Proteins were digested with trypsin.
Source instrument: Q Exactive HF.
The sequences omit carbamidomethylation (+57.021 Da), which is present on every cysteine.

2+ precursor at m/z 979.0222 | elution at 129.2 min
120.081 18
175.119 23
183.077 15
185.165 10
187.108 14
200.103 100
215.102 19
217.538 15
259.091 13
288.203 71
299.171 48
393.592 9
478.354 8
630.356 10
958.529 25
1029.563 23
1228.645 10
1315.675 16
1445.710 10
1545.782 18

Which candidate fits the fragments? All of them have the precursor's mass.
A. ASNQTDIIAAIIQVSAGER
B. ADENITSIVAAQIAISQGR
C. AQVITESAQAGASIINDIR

C; AQVITESAQAGASIINDIR. Matched fragment ions of the b and y series: 1 for A, 1 for B and 10 for C.

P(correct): 99%
Identified fragments: 175.119 y1, 183.077 b2-NH3, 200.103 b2, 288.203 y2, 299.171 b3, 630.356 y5, 958.529 y9, 1029.563 y10, 1228.645 y12, 1315.675 y13, 1545.782 y15